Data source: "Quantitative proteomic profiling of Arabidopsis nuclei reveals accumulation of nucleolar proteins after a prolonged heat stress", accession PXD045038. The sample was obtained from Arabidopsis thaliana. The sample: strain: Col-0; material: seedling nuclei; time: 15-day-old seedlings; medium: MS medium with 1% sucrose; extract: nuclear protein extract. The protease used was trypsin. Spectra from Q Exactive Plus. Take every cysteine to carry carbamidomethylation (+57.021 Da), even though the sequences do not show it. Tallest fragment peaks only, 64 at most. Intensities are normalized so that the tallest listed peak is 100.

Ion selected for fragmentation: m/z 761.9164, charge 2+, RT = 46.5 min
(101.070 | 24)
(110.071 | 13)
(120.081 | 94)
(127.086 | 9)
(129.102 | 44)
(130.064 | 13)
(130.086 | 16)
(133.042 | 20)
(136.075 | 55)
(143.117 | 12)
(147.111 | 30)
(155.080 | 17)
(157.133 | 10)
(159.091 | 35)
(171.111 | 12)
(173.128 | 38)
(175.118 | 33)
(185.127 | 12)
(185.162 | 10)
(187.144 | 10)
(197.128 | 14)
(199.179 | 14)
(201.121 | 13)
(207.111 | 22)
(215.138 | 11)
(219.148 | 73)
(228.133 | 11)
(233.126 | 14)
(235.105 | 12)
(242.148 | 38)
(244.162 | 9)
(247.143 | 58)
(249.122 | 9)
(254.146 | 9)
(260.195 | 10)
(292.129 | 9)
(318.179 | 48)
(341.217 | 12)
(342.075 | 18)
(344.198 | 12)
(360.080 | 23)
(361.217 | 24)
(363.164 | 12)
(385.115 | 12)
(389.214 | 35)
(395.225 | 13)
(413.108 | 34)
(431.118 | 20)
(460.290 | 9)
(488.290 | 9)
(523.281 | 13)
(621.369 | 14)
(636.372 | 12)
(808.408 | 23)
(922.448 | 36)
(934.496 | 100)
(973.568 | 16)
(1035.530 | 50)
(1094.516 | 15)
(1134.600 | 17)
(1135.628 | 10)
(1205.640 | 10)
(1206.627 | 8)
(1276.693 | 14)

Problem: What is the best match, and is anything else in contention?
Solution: FVAAVLNGDIQFTK, 99%

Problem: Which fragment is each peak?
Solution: 101.070 is immonium Q | 120.081 is immonium F | 129.102 is y1-H2O | 130.086 is y1-NH3 | 147.111 is y1 | 219.148 is a2 | 242.148 is internal-VAA | 247.143 is b2 | 318.179 is b3 | 341.217 is internal-VAAV | 361.217 is a4 | 389.214 is b4 | 395.225 is y3 | 460.290 is a5 | 488.290 is b5 | 523.281 is y4 | 636.372 is y5 | 808.408 is y7 | 922.448 is y8 | 1035.530 is y9 | 1134.600 is y10 | 1205.640 is y11 | 1276.693 is y12

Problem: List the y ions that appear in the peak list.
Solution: y1, y3, y4, y5, y7, y8, y9, y10, y11 and y12.

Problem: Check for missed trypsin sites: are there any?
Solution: No missed cleavages.